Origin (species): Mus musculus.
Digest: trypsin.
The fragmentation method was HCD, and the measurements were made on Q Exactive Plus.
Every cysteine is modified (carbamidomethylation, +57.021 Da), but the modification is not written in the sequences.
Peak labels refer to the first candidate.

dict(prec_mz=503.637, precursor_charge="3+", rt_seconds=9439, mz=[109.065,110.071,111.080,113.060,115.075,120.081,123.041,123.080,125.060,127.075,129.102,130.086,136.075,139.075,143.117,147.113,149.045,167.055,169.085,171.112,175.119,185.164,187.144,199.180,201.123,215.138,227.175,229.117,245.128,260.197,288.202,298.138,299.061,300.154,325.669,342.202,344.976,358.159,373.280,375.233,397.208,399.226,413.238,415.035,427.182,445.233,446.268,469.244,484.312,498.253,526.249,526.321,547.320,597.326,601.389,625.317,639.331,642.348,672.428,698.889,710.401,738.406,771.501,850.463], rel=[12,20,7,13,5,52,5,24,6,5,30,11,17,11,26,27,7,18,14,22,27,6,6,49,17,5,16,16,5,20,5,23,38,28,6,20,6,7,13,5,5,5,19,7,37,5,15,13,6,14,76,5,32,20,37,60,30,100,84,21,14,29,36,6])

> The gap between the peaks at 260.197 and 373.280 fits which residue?
It works out to 113.083, which fits leucine or isoleucine (L/I) (residue mass 113.084).

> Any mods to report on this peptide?
No modification to report.

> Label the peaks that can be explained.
{"129.102": "y1-H2O", "130.086": "y1-NH3", "147.113": "y1", "187.144": "y3(2+)", "260.197": "y2", "298.138": "internal-PAE", "300.154": "internal-AVE", "342.202": "internal-EVL", "358.159": "internal-EEV", "373.280": "y3", "397.208": "b4", "399.226": "internal-VAVE", "413.238": "internal-AVEL", "427.182": "internal-PAEE", "484.312": "y4-H2O", "498.253": "a5", "526.249": "b5", "597.326": "a6", "601.389": "y5", "625.317": "b6", "639.331": "internal-PAEEVL", "672.428": "y6", "738.406": "b7", "771.501": "y7"}

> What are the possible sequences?
VPAEEVLVAVELLK
Certainty: confident, 99%

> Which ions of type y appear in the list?
y1, y2, y3, y5, y6 and y7.

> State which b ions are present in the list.
b4, b5, b6 and b7.

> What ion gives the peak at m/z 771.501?
Peak at m/z 771.501, assigned y7: the last 7 residues (VAVELLK), charge 1+.